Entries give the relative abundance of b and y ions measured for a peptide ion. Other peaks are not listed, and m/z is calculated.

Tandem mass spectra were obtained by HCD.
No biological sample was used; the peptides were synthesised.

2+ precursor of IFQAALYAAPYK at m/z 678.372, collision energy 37
(407.229,999) (y(3))
(478.266,300) (y(4))
(310.176,190) (y(2))
(712.366,190) (y(6))
(389.218,160) (b(3))
(549.303,160) (y(5))
(261.160,150) (b(2))
(147.113,140) (y(1))
(967.525,140) (y(9))
(825.451,100) (y(7))
(896.488,100) (y(8))
(460.255,50) (b(4))
(1095.583,40) (y(10))
(531.293,30) (b(5))

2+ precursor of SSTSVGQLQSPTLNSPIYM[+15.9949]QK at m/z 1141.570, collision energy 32
(1307.666,999) (y(11))
(795.407,789) (y(6))
(1394.698,779) (y(12))
(585.270,529) (y(4))
(882.439,509) (y(7))
(422.207,490) (y(3))
(996.482,300) (y(8))
(1109.566,280) (y(9))
(1635.841,270) (y(14))
(647.299,200) (b(7))
(1820.921,200) (y(16))
(818.424,180) (y(14)²⁺)
(1210.614,170) (y(10))
(1522.757,170) (y(13))
(275.171,150) (y(2))
(975.474,120) (b(10))

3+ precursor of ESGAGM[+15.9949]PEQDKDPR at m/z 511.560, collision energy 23
(272.172,999) (y(2))
(492.741,539) (y(8)²⁺)
(594.769,460) (y(10)²⁺)
(658.799,180) (y(12)²⁺)
(631.254,120) (b(12)²⁺)
(566.259,70) (y(9)²⁺)
(630.288,50) (y(11)²⁺)
(702.315,40) (y(13)²⁺)
(217.082,30) (b(2))
(549.197,10) (b(6))